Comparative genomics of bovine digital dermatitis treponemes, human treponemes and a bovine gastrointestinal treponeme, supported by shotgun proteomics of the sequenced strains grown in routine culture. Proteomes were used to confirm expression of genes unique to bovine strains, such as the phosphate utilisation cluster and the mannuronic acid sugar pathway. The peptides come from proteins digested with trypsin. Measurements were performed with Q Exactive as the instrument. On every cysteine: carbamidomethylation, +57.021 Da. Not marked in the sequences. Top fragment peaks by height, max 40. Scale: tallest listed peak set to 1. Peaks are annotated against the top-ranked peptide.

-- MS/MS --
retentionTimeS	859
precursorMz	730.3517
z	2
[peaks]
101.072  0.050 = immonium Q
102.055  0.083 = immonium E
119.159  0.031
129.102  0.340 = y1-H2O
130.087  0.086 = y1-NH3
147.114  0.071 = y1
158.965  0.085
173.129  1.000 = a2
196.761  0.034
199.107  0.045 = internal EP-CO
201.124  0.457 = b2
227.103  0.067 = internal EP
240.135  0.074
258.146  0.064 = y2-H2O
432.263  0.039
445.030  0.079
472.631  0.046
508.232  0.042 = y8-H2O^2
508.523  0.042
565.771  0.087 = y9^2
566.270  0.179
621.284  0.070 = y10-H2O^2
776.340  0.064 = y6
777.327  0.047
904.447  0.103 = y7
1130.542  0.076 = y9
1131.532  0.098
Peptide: TVEPEKNEEQEK
Estimated confidence: 0.90
Monoisotopic mass: 1458.6838 Da | Backbone bonds with an ion: 5 of 11 | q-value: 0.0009 | Precursor neutral mass: 1458.689 Da | Stretches of unproven order: T1-V2, P4-E5, N7-E11